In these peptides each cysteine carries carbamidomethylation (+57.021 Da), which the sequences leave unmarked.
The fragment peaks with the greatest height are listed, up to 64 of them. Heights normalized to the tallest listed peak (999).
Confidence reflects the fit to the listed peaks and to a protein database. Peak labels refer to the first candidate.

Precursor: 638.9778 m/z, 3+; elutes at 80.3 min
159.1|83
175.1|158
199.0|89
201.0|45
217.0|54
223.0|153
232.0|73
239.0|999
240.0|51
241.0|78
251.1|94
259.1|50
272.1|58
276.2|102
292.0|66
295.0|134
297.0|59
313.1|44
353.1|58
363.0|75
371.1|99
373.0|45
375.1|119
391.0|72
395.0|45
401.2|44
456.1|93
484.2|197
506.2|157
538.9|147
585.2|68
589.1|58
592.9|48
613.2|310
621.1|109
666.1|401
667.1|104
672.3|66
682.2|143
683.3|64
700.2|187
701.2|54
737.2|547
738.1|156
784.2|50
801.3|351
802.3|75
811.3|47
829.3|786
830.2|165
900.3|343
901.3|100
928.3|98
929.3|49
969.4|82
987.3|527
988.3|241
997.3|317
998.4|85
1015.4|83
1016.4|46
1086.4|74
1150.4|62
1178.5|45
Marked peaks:
mz,ion
829.3,b7
737.2,y6
987.3,y8
666.1,y5
801.3,a7
900.3,y7
997.3,b9-H2O
613.2,b5
988.3,y8 isotope
484.2,b4
700.2,b6
830.2,b7 isotope
175.1,y1
506.2,y4
738.1,y6 isotope
682.2,b6-H2O
375.1,y3
667.1,y5 isotope
276.2,y2
901.3,y7 isotope
371.1,b3
928.3,b8
998.4,b9-H2O isotope
1015.4,b9
1086.4,y9
585.2,a5
672.3,a6
683.3,b6-H2O isotope
353.1,b3-H2O
272.1,b2
701.2,b6 isotope
259.1,y2-NH3
929.3,b8 isotope
1016.4,b9 isotope
1178.5,b10
Best hit: RDVIESEVSYACMVTR (confidence 0.99)
Mods: only the fixed ones; Monoisotopic mass: 1913.8975 Da; Error: +7.3 ppm; Bond coverage: 14 of 15; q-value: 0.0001; Order not shown by the fragments: R1-D2

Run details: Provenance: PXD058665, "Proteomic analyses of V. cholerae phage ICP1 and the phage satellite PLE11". Species listed for the study: Vibrio cholerae O1 biovar El Tor str. N16961 and Vibrio phage ICP1_2006_E. Proteolysis: trypsin. Mass spectrometer Orbitrap Fusion Lumos, fragmentation HCD. Fragment masses are of low resolution, good to about 0.5 m/z.